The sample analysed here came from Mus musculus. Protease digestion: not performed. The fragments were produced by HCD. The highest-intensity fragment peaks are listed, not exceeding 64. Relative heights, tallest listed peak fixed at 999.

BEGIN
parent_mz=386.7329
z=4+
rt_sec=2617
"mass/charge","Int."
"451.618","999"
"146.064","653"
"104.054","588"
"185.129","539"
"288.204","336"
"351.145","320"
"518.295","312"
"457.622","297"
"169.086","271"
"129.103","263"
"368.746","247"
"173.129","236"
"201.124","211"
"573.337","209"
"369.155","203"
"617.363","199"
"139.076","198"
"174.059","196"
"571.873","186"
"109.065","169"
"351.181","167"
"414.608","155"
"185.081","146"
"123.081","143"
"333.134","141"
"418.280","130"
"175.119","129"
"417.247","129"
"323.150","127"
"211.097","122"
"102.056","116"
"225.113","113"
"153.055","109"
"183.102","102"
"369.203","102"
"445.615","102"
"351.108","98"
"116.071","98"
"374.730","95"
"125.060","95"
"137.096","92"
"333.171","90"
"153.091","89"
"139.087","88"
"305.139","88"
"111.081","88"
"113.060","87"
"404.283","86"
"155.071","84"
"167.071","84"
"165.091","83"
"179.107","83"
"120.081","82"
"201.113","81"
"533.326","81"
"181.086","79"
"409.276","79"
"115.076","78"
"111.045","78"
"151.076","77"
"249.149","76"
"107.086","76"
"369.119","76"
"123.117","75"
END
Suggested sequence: (+42.01)-MEVKRLKVTELR
Match confidence: confident
Modified residues: acetylation on the N-terminus
Molecular formula: C67H122N20O19S
Calculated monoisotopic mass: 1542.8916 Da
Mass error: +7.1 ppm
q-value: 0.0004
Order not fixed by the main ion series: K4-K7
Peak labels:
| m/z | ion |
|---|---|
| 102.056 | E immonium |
| 104.054 | M immonium |
| 146.064 | a1 |
| 174.059 | b1 |
| 175.119 | y1 |
| 288.204 | y2 |
| 414.608 | y10^3 |
| 417.247 | y3 |
| 457.622 | y11^3 |
| 518.295 | y4 |
| 571.873 | y9^2 |
| 617.363 | y5 |